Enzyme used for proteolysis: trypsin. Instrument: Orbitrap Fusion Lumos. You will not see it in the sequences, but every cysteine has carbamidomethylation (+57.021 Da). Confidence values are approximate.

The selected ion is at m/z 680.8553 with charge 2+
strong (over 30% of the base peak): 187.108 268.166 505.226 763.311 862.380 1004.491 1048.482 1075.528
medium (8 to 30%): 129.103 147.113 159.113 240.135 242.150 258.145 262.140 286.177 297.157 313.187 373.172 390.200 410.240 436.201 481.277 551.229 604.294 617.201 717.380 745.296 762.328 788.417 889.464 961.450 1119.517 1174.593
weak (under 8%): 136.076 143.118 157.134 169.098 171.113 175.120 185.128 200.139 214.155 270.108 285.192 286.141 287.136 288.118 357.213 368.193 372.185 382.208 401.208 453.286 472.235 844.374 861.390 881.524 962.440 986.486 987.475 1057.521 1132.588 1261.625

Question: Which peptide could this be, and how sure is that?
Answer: VSVADTALVDQDK - very likely

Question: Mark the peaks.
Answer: 129.103 -> y1-18; 143.118 -> internal-VA-28; 147.113 -> y1; 157.134 -> internal-AL-28; 159.113 -> a2; 169.098 -> b2-18; 171.113 -> internal-VA; 185.128 -> internal-AL; 187.108 -> b2; 240.135 -> internal-SVA-18; 258.145 -> internal-SVA; 262.140 -> y2; 268.166 -> b3-18; 270.108 -> internal-ADT-18; 286.141 -> internal-VAD; 286.177 -> b3; 288.118 -> internal-ADT; 357.213 -> b4; 372.185 -> y3-18; 373.172 -> y3-17; 390.200 -> y3; 505.226 -> y4; 604.294 -> y5; 717.380 -> y6; 788.417 -> y7; 889.464 -> y8; 986.486 -> y9-18; 1004.491 -> y9; 1057.521 -> y10-18; 1075.528 -> y10; 1174.593 -> y11; 1261.625 -> y12
Looks chimeric with: AGIASVVPNDSSDK [z=2] - 242.150 -> b3; 313.187 -> b4; 436.201 -> y4; 551.229 -> y5; 762.328 -> y7; 861.390 -> y8